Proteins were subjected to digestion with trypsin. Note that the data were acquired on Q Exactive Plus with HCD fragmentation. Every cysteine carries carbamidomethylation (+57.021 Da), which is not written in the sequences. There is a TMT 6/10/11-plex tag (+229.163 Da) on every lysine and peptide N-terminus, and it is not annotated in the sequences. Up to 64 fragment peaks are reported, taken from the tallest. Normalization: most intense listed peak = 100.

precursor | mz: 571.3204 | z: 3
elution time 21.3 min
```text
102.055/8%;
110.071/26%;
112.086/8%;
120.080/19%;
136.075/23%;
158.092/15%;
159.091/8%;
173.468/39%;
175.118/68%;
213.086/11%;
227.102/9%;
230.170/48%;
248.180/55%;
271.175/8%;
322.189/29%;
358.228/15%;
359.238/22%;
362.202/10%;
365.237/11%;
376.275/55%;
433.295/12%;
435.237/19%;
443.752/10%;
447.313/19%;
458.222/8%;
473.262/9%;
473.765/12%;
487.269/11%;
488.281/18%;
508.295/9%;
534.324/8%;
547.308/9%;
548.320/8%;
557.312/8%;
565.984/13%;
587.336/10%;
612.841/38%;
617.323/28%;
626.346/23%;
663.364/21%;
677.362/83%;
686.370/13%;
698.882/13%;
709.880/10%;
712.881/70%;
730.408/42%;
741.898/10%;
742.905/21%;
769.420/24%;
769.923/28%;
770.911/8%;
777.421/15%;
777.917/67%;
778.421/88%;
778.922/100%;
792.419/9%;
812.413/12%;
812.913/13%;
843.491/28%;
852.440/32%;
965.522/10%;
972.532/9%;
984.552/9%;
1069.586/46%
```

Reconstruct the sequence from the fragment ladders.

At charge 3+, a precursor m/z of 571.3204 gives a neutral mass of 1710.939 Da.

y ladder (C-terminus first), start = water + proton (19.018):
y1 175.118: +156.100 = R
y3 359.238: +184.120 = a gap that may be A + L/I (this step gives no order)
y4 488.281: +129.043 = E
y5 617.323: +129.042 = E
y6 730.408: +113.085 = L/I
y7 843.491: +113.083 = L/I
y8 972.532: +129.041 = E
y9 1069.586: +97.054 = P
What remains between the final y ion and the whole peptide (MH+)? 642.36 = unidentified residues

Reading from the N-terminal end, the b series starts at a proton (1.007):
b1 358.228: +357.221 = Q with the terminal +229.16
b2 487.269: +129.041 = E

Given the precursor mass, the b ion at 487.269 and the y ion at 1069.586 break bonds that are 156.10 apart: R

Partial sequence: QERPELLEE{184.120}R. L stands for leucine or isoleucine, which have the same mass.

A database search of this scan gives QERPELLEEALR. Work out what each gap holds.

184.120 = AL (calculated 184.121)
Its calculated mass is 1710.947 Da, and the precursor gives 1710.939.

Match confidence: 99%
Fragment ions: immonium E at 102.055, immonium R-NH3 at 112.086, y1-NH3+ at 158.092, y1+ at 175.118, int PE at 227.102, whole tag at 230.170, y2-NH3+ at 271.175, b3++ at 322.189, b1+ at 358.228, y3+ at 359.238, b4-NH3++ at 362.202, b5++ at 435.237, b2+ at 487.269, y4+ at 488.281, b7++ at 548.320, b8++ at 612.841, y5+ at 617.323, b3-NH3+ at 626.346, b9++ at 677.362, b10++ at 712.881, y6+ at 730.408, b11++ at 769.420, b11++ M+1 at 769.923, y7+ at 843.491, b5-NH3+ at 852.440, b6-NH3+ at 965.522, y8+ at 972.532, y9+ at 1069.586